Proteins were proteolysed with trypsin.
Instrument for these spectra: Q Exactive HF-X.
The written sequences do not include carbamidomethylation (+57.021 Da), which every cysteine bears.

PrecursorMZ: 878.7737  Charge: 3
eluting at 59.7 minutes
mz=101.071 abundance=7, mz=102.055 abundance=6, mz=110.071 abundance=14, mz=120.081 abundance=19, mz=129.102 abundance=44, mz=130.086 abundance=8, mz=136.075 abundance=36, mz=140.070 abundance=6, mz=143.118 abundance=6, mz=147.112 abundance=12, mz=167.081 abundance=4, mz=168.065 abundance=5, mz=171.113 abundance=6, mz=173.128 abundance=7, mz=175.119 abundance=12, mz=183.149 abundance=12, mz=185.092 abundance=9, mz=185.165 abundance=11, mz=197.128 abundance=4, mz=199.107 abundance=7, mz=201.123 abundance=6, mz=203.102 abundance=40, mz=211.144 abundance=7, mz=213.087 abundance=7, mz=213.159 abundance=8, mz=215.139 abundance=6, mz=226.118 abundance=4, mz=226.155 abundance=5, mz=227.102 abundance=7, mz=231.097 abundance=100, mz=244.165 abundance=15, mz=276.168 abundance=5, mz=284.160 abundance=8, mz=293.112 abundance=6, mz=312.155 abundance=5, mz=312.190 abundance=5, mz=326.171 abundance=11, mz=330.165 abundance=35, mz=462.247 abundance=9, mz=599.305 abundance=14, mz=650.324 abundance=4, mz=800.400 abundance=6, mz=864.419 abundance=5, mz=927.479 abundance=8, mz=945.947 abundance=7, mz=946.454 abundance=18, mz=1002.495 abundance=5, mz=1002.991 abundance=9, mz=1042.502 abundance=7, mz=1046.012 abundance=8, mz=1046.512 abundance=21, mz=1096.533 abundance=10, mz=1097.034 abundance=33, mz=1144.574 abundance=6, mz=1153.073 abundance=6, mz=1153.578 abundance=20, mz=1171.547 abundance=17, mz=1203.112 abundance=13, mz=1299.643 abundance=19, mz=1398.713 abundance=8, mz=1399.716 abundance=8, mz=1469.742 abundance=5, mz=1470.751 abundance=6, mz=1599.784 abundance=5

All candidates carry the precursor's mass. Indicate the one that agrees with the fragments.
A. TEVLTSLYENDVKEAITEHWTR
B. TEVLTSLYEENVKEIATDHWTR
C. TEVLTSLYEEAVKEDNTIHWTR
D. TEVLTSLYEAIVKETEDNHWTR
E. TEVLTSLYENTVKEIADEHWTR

Answer: C
Looking at matched b and y ions, we get 12 for A, 13 for B, 19 for C, 12 for D and 12 for E.

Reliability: secure
Fragment matches: 102.055 [imm E] | 110.071 [imm H] | 136.075 [imm Y] | 143.118 [AV-CO internal] | 171.113 [AV internal] | 173.128 [SL-CO internal] | 175.119 [y(1)] | 185.165 [VL-CO internal] | 197.128 [LT-H2O internal] | 201.123 [SL internal] | 203.102 [a(2)] | 213.087 [b(2)-H2O] | 213.159 [VL internal] | 215.139 [LT internal] | 231.097 [b(2)] | 276.168 [y(2)] | 293.112 [YE internal] | 312.155 [b(3)-H2O] | 330.165 [b(3)] | 462.247 [y(3)] | 599.305 [y(4)] | 650.324 [y(10)^2] | 864.419 [y(14)^2] | 927.479 [y(7)] | 945.947 [y(15)^2] | 1002.495 [y(16)^2] | 1002.991 [y(16)^2 13C] | 1042.502 [y(8)] | 1046.012 [y(17)^2] | 1096.533 [y(18)^2] | 1144.574 [y(19)-NH3^2] | 1153.073 [y(19)^2] | 1171.547 [y(9)] | 1299.643 [y(10)] | 1398.713 [y(11)] | 1399.716 [y(11) 13C] | 1469.742 [y(12)] | 1470.751 [y(12) 13C]